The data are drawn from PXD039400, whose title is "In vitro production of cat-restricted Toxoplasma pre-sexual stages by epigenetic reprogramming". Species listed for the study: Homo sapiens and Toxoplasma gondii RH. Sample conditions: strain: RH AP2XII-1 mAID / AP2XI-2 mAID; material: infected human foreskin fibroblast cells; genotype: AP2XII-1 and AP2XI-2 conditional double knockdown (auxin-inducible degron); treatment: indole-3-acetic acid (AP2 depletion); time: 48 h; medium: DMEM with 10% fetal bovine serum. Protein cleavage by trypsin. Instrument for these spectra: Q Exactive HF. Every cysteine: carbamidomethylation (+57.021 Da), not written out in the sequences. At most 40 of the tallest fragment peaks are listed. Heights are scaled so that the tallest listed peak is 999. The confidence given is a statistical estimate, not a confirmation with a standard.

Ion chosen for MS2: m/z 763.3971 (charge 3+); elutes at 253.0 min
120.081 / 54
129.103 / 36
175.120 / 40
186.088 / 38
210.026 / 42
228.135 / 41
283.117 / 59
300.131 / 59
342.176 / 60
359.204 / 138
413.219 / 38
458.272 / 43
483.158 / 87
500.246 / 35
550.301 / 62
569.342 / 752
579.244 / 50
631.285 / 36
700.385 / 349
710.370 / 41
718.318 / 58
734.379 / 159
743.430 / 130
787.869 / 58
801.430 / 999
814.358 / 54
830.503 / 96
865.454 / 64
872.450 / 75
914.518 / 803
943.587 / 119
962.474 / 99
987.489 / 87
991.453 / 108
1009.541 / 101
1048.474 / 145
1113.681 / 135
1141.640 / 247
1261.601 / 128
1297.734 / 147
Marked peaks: 801.430 y7; 914.518 y8; 569.342 y5; 700.385 y6; 1141.640 y10; 1297.734 y12; 1048.474 b11; 359.204 y3; 991.453 b10; 342.176 y3-NH3; 300.131 b3; 120.081 imm F; 228.135 y4-NH3²⁺; 175.120 y1; 186.088 b2; 413.219 b4; 500.246 b5
Match: GQNLSASDFAGVNILTMPIPSR
Confidence: secure
Calculated mass: 2287.1631 Da
Intensity explained: 69%
Bonds covered: 13 of 21
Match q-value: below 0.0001
From protein: Cytoadherence-linked asexual protein (BN1205_013470, B6KQU6)